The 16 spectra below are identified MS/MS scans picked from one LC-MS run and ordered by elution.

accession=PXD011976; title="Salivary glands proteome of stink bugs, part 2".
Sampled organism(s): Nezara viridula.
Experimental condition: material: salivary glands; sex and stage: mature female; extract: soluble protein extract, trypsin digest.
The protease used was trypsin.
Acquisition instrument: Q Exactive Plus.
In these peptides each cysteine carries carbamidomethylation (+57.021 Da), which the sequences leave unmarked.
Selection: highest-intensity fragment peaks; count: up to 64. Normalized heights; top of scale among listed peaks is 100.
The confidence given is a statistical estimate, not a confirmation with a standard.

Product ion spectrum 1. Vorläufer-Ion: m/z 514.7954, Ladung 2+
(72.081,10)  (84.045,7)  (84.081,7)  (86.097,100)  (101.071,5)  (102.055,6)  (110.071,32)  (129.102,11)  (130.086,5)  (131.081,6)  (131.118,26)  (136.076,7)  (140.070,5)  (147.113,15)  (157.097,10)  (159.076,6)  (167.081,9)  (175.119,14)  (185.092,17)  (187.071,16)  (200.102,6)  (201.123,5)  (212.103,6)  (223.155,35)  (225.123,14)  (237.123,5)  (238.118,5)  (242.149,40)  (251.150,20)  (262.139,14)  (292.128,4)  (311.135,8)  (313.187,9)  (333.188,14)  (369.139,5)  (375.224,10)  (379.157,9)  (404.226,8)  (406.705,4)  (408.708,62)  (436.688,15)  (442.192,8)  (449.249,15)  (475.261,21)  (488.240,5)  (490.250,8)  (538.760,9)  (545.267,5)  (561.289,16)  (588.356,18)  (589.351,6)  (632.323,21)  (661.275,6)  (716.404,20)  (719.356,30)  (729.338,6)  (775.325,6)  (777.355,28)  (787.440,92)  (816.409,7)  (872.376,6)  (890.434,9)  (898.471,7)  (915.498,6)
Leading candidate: IQAQLATQR
Certainty: very strong, 99%
Matched peaks: {"y1": 175.119, "y3": 404.226, "y4": 475.261, "y6": 716.404, "y7": 787.440, "y8": 915.498, "b2": 242.149, "b3": 313.187, "y8-17": 898.471, "y8-18(2+)": 449.249, "b2-17": 225.123, "imm(Q-17)": 84.045, "imm(L/I)": 86.097, "imm(Q)": 101.071}
Another precursor seems to contribute: HITMPDGTR (2+), giving b2 251.150, y3 333.188, y5 545.267, y7 777.355, y8 890.434

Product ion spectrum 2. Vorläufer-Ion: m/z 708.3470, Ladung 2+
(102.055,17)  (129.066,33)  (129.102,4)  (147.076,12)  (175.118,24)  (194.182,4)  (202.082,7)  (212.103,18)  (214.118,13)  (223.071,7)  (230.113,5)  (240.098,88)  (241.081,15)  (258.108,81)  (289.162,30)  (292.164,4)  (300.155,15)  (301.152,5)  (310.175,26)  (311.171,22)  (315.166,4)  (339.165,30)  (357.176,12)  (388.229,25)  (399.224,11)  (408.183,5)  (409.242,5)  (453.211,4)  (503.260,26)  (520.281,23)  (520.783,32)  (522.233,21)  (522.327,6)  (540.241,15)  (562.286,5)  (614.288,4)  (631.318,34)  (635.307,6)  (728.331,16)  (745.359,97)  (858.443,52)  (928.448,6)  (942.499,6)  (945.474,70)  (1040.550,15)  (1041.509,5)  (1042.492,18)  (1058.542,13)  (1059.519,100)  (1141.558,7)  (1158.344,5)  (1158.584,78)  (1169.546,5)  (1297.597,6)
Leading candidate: EQVNSLNQDVNR
Certainty: very strong, 99%
Matched peaks: {"y1": 175.118, "y2": 289.162, "y3": 388.229, "y4": 503.260, "y5": 631.318, "y6": 745.359, "y7": 858.443, "y8": 945.474, "y9": 1059.519, "y10": 1158.584, "b2": 258.108, "b3": 357.176, "y5-17": 614.288, "y6-17": 728.331, "y8-17": 928.448, "y9-18": 1041.509, "y9-17": 1042.492, "y10-17": 1141.558, "y11-17(2+)": 635.307, "b2-18": 240.098, "b2-17": 241.081, "b3-18": 339.165, "b4-18": 453.211, "b5-18": 540.241, "a1": 102.055, "a2": 230.113, "NS internal": 202.082, "VN internal": 214.118, "VNS internal": 301.152, "NSL internal": 315.166}

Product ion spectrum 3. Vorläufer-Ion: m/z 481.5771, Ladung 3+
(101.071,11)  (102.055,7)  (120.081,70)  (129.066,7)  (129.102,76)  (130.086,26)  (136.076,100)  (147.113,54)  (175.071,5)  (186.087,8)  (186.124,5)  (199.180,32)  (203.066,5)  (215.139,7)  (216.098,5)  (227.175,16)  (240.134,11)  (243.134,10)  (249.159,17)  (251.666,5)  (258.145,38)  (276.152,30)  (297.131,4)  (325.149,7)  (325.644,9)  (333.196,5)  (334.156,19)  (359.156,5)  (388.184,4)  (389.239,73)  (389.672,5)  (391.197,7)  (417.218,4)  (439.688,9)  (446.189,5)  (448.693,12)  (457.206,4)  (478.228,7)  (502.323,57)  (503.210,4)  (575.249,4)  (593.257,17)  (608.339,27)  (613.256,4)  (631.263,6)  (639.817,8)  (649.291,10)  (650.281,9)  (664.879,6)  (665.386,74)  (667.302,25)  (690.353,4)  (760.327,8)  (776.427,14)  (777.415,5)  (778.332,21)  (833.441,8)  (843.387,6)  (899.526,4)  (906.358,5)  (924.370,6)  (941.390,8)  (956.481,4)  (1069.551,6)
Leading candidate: FKDSDGQYLLEK
Certainty: very strong, 99%
Matched peaks: {"y1": 147.113, "y2": 276.152, "y3": 389.239, "y4": 502.323, "y4(2+)": 251.666, "y5": 665.386, "y5(2+)": 333.196, "b3": 391.197, "b4": 478.228, "b5": 593.257, "b5(2+)": 297.131, "b6": 650.281, "b6(2+)": 325.644, "b7": 778.332, "b7(2+)": 389.672, "y1-18": 129.102, "y1-17": 130.086, "y2-18": 258.145, "y7-17": 833.441, "y11-17(2+)": 639.817, "b5-18": 575.249, "b7-18": 760.327, "b8-17": 924.370, "DS-28 internal": 175.071, "GQ internal": 186.087, "LL-28 internal": 199.180, "DS internal": 203.066, "LE-28 internal": 215.139, "LL internal": 227.175, "LE internal": 243.134, "KDSD internal": 446.189, "imm(Q)": 101.071, "imm(E)": 102.055, "imm(F)": 120.081, "imm(Y)": 136.076}

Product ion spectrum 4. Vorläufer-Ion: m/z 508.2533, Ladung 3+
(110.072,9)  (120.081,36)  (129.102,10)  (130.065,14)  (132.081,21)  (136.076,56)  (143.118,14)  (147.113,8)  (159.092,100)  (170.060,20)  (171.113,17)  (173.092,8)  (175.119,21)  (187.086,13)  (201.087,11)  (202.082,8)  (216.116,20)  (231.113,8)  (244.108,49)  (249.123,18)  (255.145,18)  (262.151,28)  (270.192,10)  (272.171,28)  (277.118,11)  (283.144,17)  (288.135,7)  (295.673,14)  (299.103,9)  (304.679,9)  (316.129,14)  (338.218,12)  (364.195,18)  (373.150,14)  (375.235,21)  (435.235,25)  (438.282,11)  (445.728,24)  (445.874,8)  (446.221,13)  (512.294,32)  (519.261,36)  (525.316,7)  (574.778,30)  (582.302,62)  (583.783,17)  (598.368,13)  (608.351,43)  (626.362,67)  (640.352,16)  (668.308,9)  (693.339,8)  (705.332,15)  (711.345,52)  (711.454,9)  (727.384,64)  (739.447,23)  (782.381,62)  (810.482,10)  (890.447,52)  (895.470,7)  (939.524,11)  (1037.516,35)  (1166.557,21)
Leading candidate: LGWEFYSQHISR
Certainty: very strong, 99%
Matched peaks: {"y1": 175.119, "y2": 262.151, "y3": 375.235, "y4": 512.294, "y5": 640.352, "y6": 727.384, "y6(2+)": 364.195, "y7": 890.447, "y7(2+)": 445.728, "y8": 1037.516, "y8(2+)": 519.261, "y9": 1166.557, "y9(2+)": 583.783, "y11(2+)": 705.332, "b2": 171.113, "y9-18(2+)": 574.778, "y10-17(2+)": 668.308, "a2": 143.118, "GW internal": 244.108, "EF-28 internal": 249.123, "EF internal": 277.118, "WE-28 internal": 288.135, "WE internal": 316.129, "GWE internal": 373.150, "imm(H)": 110.072, "imm(F)": 120.081, "imm(Y)": 136.076, "imm(W)": 159.092}

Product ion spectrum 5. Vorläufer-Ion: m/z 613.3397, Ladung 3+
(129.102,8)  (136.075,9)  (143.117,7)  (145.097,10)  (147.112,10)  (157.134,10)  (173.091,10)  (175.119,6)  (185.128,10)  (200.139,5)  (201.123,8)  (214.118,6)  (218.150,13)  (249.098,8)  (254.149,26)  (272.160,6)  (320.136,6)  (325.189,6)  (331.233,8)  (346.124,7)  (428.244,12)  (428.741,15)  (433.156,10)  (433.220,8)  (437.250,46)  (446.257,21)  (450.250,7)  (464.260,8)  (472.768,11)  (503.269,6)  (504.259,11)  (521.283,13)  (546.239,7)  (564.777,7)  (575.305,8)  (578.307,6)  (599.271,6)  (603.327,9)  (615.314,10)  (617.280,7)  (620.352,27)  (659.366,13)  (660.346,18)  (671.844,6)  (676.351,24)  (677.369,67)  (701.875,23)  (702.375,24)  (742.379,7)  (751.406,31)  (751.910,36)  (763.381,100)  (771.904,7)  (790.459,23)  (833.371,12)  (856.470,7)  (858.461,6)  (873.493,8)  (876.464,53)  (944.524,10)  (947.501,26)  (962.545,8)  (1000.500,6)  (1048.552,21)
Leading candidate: QHALAVGITALSTEDIAK
Certainty: very strong, 99%
Matched peaks: {"y1": 147.112, "y2": 218.150, "y3": 331.233, "y4": 446.257, "y5": 575.305, "y6": 676.351, "y7": 763.381, "y8": 876.464, "y9": 947.501, "y10": 1048.552, "y13(2+)": 659.366, "b4": 450.250, "b5": 521.283, "b6": 620.352, "b7": 677.369, "b8": 790.459, "b10": 962.545, "y1-18": 129.102, "y2-18": 200.139, "y2-17": 201.123, "y4-18": 428.244, "y8-18": 858.461, "b2-17": 249.098, "b3-17": 320.136, "b4-17": 433.220, "b5-18": 503.269, "b5-17": 504.259, "b6-17": 603.327, "b7-17": 660.346, "b9-18": 873.493, "b9-18(2+)": 437.250, "b10-18": 944.524, "b10-18(2+)": 472.768, "TA-28 internal": 145.097, "AL-28 internal": 157.134, "TA internal": 173.091, "AL internal": 185.128, "GIT-18 internal": 254.149, "GIT internal": 272.160, "TED internal": 346.124, "STED internal": 433.156}

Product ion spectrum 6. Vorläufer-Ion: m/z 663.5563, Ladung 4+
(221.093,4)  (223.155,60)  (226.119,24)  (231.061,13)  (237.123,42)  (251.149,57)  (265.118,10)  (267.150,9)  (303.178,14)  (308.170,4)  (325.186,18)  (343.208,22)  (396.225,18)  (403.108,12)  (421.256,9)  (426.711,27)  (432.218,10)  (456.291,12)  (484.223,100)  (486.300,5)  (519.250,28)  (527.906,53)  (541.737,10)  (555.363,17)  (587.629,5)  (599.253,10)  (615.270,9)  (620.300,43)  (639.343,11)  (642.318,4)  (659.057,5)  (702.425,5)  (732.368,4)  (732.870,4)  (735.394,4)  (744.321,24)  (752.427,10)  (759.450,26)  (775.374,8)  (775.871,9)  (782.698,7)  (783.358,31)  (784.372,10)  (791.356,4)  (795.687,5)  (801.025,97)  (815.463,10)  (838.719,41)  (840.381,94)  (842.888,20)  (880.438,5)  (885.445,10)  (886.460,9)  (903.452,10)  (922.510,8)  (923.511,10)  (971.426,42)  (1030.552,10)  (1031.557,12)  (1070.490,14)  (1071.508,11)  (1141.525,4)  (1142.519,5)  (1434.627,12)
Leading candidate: HLGIWQYGDIRDDDDREFGMGR
Certainty: strong, 90%
Matched peaks: {"y7(2+)": 426.711, "y8(2+)": 484.223, "y9(2+)": 541.737, "y10(2+)": 599.253, "y13(2+)": 791.356, "y13(3+)": 527.906, "y18(3+)": 744.321, "y20(3+)": 801.025, "y21(3+)": 838.719, "b2": 251.149, "b3": 308.170, "b4": 421.256, "b6": 735.394, "b14(2+)": 842.888, "b7-18": 880.438, "a2": 223.155, "precursor-18(4+)": 659.057, "YG internal": 221.093, "DD internal": 231.061}

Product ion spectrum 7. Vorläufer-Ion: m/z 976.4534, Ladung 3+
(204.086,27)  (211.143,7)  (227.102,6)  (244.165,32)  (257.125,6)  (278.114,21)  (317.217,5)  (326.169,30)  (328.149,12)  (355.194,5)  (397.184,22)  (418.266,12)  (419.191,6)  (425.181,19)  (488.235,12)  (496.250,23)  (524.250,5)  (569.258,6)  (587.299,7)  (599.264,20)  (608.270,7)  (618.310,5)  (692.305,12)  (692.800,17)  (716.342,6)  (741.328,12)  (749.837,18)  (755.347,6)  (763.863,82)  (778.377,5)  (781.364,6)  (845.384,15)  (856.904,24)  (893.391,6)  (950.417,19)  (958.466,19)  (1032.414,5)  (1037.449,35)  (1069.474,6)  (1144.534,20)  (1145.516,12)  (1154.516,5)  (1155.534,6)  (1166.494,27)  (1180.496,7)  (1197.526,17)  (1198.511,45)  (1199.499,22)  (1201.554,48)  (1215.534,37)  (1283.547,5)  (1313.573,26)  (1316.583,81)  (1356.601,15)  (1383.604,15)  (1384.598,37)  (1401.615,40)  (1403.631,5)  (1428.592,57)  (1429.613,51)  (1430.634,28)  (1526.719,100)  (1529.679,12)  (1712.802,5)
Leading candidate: QQIAGHYSNSEWPIDGGELEEVDEPK
Certainty: very strong, 99%
Matched peaks: {"y2": 244.165, "y4": 488.235, "y5": 587.299, "y6": 716.342, "y7": 845.384, "y8": 958.466, "y10": 1144.534, "y11": 1201.554, "y12": 1316.583, "y14": 1526.719, "y14(2+)": 763.863, "y15": 1712.802, "y15(2+)": 856.904, "b2": 257.125, "b11": 1215.534, "b11(2+)": 608.270, "b12": 1401.615, "b13(2+)": 749.837, "y3-18": 355.194, "y14-17(2+)": 755.347, "b7-17": 781.364, "b10-17": 1069.474, "b11-18": 1197.526, "b11-17": 1198.511, "b11-18(2+)": 599.264, "b12-18": 1383.604, "b12-17": 1384.598, "b12-18(2+)": 692.305, "b12-17(2+)": 692.800, "b13-17(2+)": 741.328, "PI internal": 211.143, "EP internal": 227.102, "PID internal": 326.169, "PIDGGE internal": 569.258}

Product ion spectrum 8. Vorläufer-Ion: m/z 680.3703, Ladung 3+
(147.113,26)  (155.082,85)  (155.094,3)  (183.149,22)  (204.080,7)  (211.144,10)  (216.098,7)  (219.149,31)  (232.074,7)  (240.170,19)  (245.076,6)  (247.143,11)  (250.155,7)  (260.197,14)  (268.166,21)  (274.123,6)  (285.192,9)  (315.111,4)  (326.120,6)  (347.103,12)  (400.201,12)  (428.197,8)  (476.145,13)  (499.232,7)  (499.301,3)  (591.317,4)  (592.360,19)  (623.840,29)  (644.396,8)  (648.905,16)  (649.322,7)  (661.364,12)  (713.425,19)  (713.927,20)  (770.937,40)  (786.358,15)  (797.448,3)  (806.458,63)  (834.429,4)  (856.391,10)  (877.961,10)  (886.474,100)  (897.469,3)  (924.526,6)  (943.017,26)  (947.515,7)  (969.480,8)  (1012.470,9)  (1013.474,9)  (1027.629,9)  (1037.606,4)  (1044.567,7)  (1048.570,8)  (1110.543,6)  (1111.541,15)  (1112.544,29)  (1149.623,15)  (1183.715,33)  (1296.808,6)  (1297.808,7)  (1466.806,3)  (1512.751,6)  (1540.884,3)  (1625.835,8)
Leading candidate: GPICADEIGVNLRPSSLIK
Certainty: very strong, 99%
Matched peaks: {"y1": 147.113, "y2": 260.197, "y6": 644.396, "y9": 1027.629, "y11": 1183.715, "y11(2+)": 592.360, "y12": 1296.808, "y12(2+)": 648.905, "y13(2+)": 713.425, "y14": 1540.884, "y14(2+)": 770.937, "y15(2+)": 806.458, "y16(2+)": 886.474, "y16(3+)": 591.317, "y17(2+)": 943.017, "y18(3+)": 661.364, "b2": 155.082, "b3": 268.166, "b4": 428.197, "b5": 499.232, "b8": 856.391, "b10": 1012.470, "y15-18(2+)": 797.448, "y16-17(2+)": 877.961, "b3-18": 250.155, "a3": 240.170, "a4": 400.201, "PI-28 internal": 183.149, "CA-28 internal": 204.080, "PI internal": 211.144, "CA internal": 232.074, "DE internal": 245.076, "IC internal": 274.123, "CAD internal": 347.103, "CADE internal": 476.145, "y13(2+) iso1": 713.927, "b10 iso1": 1013.474, "y12 iso1": 1297.808}

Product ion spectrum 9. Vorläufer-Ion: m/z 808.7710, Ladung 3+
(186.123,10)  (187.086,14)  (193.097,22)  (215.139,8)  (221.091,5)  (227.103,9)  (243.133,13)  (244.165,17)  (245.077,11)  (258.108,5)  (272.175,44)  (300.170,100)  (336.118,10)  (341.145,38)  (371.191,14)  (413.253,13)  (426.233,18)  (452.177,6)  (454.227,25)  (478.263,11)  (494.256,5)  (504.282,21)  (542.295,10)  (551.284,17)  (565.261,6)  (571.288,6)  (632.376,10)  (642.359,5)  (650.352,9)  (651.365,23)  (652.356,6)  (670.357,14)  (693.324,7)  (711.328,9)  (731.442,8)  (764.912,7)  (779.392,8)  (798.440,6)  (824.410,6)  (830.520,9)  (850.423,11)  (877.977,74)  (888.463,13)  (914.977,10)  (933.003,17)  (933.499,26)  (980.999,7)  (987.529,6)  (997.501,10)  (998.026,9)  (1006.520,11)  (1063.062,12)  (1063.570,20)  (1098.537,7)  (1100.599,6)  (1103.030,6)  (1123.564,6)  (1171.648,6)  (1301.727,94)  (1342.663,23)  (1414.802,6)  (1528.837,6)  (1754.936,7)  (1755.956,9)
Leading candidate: LWIEQPENIPTCLVVKPYPK
Certainty: very strong, 99%
Matched peaks: {"y2": 244.165, "y4": 504.282, "y5": 632.376, "y6": 731.442, "y7": 830.520, "y11": 1301.727, "y11(2+)": 651.365, "y12": 1414.802, "y13": 1528.837, "y15": 1754.936, "y15(2+)": 877.977, "y17(2+)": 1006.520, "y18(2+)": 1063.062, "b2": 300.170, "b3": 413.253, "b4": 542.295, "b5": 670.357, "b9": 1123.564, "y11-18(2+)": 642.359, "y16-18(2+)": 933.003, "y16-17(2+)": 933.499, "y17-17(2+)": 998.026, "b5-18": 652.356, "a2": 272.175, "IE-28 internal": 215.139, "PE internal": 227.103, "IE internal": 243.133, "EQ internal": 258.108, "PEN internal": 341.145, "IEQ internal": 371.191, "NIPT internal": 426.233, "PENI internal": 454.227, "PENIP internal": 551.284, "PTCLV internal": 571.288, "y18(2+) iso1": 1063.570}

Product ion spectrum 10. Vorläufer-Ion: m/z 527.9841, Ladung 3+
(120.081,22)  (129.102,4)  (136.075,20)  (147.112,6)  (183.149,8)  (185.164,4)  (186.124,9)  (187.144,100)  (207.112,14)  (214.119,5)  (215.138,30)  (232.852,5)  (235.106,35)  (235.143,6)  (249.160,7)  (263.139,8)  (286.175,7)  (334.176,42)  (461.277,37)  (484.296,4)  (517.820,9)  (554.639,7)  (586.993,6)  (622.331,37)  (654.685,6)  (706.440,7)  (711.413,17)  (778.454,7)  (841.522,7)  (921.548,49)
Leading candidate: TLAYVLPIVQSLHK
Certainty: very strong, 99%
Matched peaks: {"y1": 147.112, "y6": 711.413, "y8": 921.548, "y8(2+)": 461.277, "y9(2+)": 517.820, "b2": 215.138, "b3": 286.175, "y1-18": 129.102, "a2": 187.144, "AY-28 internal": 207.112, "AY internal": 235.106, "YV-28 internal": 235.143, "YV internal": 263.139, "AYV internal": 334.176, "imm(Y)": 136.075}

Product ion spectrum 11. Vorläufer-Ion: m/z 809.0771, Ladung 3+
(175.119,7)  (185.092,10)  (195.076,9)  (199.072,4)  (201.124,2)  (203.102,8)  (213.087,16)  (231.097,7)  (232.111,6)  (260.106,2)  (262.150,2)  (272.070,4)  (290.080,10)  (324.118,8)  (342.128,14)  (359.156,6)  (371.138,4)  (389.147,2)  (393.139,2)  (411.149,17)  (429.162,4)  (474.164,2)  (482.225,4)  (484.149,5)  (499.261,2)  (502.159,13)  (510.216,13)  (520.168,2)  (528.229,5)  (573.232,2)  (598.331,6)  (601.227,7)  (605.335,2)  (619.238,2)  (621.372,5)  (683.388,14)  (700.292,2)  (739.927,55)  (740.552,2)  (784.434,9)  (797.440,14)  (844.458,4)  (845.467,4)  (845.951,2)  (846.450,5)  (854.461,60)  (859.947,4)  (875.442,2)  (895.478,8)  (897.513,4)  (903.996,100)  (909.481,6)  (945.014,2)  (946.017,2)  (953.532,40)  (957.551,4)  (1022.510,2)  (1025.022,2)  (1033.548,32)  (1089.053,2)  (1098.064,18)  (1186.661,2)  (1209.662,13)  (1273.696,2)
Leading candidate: ETECVVNDLRPSQLYTFVVR
Certainty: very strong, 99%
Matched peaks: {"y1": 175.119, "y5": 621.372, "y6": 784.434, "y7": 897.513, "y10": 1209.662, "y10(2+)": 605.335, "y11(2+)": 683.388, "y12(2+)": 739.927, "y13(2+)": 797.440, "y14(2+)": 854.461, "y15(2+)": 903.996, "y16(2+)": 953.532, "y17(2+)": 1033.548, "y18(2+)": 1098.064, "b2": 231.097, "b4": 520.168, "b5": 619.238, "y14-17(2+)": 845.951, "y15-17(2+)": 895.478, "y16-17(2+)": 945.014, "y18-18(2+)": 1089.053, "b2-18": 213.087, "b3-18": 342.128, "b4-18": 502.159, "b5-18": 601.227, "b6-18": 700.292, "a2": 203.102, "PS internal": 185.092, "CV-28 internal": 232.111, "CV internal": 260.106, "EC-18 internal": 272.070, "EC internal": 290.080, "ECV-18 internal": 371.138, "ECV internal": 389.147, "NDLR internal": 499.261}

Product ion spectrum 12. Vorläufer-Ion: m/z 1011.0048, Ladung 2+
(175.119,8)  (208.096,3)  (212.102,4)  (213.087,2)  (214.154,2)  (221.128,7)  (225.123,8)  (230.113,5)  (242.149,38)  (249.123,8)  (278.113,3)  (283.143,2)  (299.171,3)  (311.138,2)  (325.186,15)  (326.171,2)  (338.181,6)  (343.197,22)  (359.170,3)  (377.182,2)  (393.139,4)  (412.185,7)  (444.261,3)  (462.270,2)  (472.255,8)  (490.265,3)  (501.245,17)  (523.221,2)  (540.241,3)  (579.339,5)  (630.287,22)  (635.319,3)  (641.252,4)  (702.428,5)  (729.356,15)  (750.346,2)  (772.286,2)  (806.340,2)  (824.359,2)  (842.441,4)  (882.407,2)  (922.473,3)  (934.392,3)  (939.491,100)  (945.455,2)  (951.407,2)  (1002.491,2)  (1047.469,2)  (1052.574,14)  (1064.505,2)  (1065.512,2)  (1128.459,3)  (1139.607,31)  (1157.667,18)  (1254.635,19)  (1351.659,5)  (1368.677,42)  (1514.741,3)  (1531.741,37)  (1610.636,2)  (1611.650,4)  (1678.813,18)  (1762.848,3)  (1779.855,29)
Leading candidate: IQTFYNDSLPIVEYYR
Certainty: very strong, 99%
Matched peaks: {"y1": 175.119, "y2": 338.181, "y3": 501.245, "y4": 630.287, "y5": 729.356, "y6": 842.441, "y7": 939.491, "y8": 1052.574, "y9": 1139.607, "y10": 1254.635, "y11": 1368.677, "y12": 1531.741, "y13": 1678.813, "y14": 1779.855, "b2": 242.149, "b3": 343.197, "b4": 490.265, "y7-17": 922.473, "y11-17": 1351.659, "y15-18(2+)": 945.455, "b2-17": 225.123, "b3-18": 325.186, "b3-17": 326.171, "b4-18": 472.255, "b5-18": 635.319, "b6-17": 750.346, "b9-18": 1064.505, "a2": 214.154, "a4": 462.270, "precursor-17(2+)": 1002.491, "QT-18 internal": 212.102, "TF-28 internal": 221.128, "QT internal": 230.113, "TF internal": 249.123, "YN internal": 278.113, "FY-28 internal": 283.143, "FY internal": 311.138, "QTF-18 internal": 359.170, "QTF internal": 377.182, "YND internal": 393.139, "TFY internal": 412.185, "QTFY internal": 540.241, "b9-18 iso1": 1065.512}
Another precursor seems to contribute: DDFQHELNEFGYDYVPTEKPIVFAR (3+), giving y6 702.428, b6 772.286, b9 1128.459, y10 1157.667, b13 1610.636

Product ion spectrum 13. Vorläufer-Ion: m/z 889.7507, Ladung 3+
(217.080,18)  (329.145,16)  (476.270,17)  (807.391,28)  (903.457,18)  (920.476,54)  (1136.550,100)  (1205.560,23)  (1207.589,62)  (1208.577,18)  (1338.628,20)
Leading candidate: QEALDAKDELSEMADTLEMATLDK
Certainty: strong, 90%
Matched peaks: {"y4": 476.270, "y7": 807.391, "y8": 920.476, "y10": 1136.550, "y11": 1207.589, "y12": 1338.628, "y22(2+)": 1205.560, "b3": 329.145, "y8-17": 903.457, "SE internal": 217.080}

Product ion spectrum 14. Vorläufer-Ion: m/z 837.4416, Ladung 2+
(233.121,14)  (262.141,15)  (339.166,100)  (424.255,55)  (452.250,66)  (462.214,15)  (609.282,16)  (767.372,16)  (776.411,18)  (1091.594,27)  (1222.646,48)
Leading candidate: (-17.03)-QLNIMTTLTTAIQDK
Certainty: strong, 90%
Matched peaks: {"y2": 262.141, "y7": 776.411, "y10": 1091.594, "y11": 1222.646, "b3": 339.166, "b4": 452.250, "b7-18": 767.372, "a4": 424.255}

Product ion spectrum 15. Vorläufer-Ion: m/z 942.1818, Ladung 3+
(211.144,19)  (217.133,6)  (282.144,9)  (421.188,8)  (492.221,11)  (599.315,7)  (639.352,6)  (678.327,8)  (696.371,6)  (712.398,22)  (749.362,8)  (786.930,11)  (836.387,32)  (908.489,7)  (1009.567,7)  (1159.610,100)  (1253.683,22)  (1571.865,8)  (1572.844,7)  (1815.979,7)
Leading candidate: TQQQLLSPLPFPTTLPLLSASVACNK
Certainty: strong, 90%
Matched peaks: {"y3": 421.188, "y4": 492.221, "y6": 678.327, "y7": 749.362, "y8": 836.387, "y11": 1159.610, "y15": 1571.865, "y17": 1815.979, "y17(2+)": 908.489, "b5": 599.315, "b6": 712.398, "b9": 1009.567, "b11": 1253.683, "PL internal": 211.144}

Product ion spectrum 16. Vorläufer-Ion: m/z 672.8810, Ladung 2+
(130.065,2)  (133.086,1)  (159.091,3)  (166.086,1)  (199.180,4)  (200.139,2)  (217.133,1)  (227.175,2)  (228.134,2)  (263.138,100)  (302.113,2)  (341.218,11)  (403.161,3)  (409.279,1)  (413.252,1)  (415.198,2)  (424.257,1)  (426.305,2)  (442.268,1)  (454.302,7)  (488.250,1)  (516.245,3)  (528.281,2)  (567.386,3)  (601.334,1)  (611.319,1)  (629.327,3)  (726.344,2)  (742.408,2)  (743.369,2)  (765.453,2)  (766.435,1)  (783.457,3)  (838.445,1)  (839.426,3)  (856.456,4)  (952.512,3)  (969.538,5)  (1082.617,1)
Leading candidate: LINILTDWIPF
Certainty: very strong, 99%
Matched peaks: {"y1": 166.086, "y2": 263.138, "b2": 227.175, "b3": 341.218, "b4": 454.302, "b5": 567.386, "b7": 783.457, "b8": 969.538, "b9": 1082.617, "b7-18": 765.453, "b7-17": 766.435, "b8-17": 952.512, "a2": 199.180, "a4": 426.305, "IN-28 internal": 200.139, "IN internal": 228.134, "DW internal": 302.113, "TDW internal": 403.161, "DWI internal": 415.198, "NILT internal": 442.268, "LTDW internal": 516.245, "imm(W)": 159.091}